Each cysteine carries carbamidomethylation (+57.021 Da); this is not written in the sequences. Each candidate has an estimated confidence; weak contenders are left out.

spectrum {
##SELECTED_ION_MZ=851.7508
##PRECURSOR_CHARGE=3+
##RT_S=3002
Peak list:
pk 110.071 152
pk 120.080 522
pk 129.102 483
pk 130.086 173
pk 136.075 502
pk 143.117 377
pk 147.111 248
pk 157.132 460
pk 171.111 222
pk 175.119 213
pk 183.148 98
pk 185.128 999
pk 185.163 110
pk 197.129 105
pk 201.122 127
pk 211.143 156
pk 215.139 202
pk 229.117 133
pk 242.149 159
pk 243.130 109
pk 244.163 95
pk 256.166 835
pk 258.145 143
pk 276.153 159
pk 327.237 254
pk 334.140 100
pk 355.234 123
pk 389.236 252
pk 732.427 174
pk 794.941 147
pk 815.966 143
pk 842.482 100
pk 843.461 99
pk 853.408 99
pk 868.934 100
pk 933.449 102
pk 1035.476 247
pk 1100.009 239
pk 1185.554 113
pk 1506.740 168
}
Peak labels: y1 at 147.111, y2 at 276.153, y3 at 389.236, y6 at 732.427, y13 at 1506.740, y15 2+ at 868.934, y16 2+ at 933.449, y18 2+ at 1035.476, y19 2+ at 1100.009, b2 at 185.128, b3 at 256.166, b4 at 355.234, y1-H2O at 129.102, y1-NH3 at 130.086, y2-H2O at 258.145, y7-H2O at 843.461, a2 at 157.132, a4 at 327.237, int. AV-CO at 143.117, int. AV at 171.111, int. VE-CO at 201.122, int. VE at 229.117, int. AAV at 242.149, int. EGF at 334.140, immonium F at 120.080
Best candidate: LAAVEGFEMVSGDEKEEPFVLEK, very strong, 99%
Theoretical neutral mass: 2552.2356 Da
Share of listed intensity explained: 75%
Bonds covered: 11 of 22
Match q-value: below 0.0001
Measured neutral mass: 2552.231 Da
Residues the ladder does not order: L1-A2, G6-F7, M9-V10, S11-E17, P18-V20

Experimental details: The sample derives from Arabidopsis thaliana. Sample conditions: strain: Col-0; material: seedling nuclei; time: 15-day-old seedlings; medium: MS medium with 1% sucrose; extract: nuclear protein extract. The protein sample was treated with trypsin for digestion. Instrument | Q Exactive Plus.